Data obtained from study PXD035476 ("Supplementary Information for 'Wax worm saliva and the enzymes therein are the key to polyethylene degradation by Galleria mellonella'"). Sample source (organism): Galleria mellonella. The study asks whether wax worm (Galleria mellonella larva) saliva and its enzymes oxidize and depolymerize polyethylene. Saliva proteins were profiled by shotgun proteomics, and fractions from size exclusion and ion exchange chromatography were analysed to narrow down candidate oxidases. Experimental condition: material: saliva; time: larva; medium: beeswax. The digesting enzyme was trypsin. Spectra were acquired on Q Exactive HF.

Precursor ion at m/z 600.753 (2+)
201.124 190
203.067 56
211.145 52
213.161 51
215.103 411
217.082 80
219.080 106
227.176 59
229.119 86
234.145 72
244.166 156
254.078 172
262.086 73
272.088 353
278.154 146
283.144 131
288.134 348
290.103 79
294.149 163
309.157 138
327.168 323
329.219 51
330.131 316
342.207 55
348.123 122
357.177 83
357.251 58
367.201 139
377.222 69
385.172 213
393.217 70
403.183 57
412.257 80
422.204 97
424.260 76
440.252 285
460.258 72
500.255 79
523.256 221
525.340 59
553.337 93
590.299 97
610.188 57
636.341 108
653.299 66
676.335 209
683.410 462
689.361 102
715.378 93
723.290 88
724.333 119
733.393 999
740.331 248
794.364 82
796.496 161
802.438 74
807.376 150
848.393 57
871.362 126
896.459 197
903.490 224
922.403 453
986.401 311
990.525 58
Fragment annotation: y2 (278.154) | y3 (377.222) | y5 (653.299) | y6 (740.331) | y8 (986.401) | b2 (215.103) | b3 (330.131) | y4-CH4SO (460.258) | y6-CH4SO (676.335) | y7-CH4SO (807.376) | y8-CH4SO (922.403)
Proposed sequence: DVDMSEM[+15.9949]VMK
Confidence: low, 55%
Close rivals: DVDMSEMVM[+15.9949]K, low, 40%
The fragments leave the site open.
Observed mass: 1199.491 Da
Another precursor seems to contribute: DSSILPTQIPK, 2+, precursor 599.84. Ions: b2 (203.067) | y2 (244.166) | y3 (357.251) | b4 (403.183) | y6 (683.410) | y7 (796.496)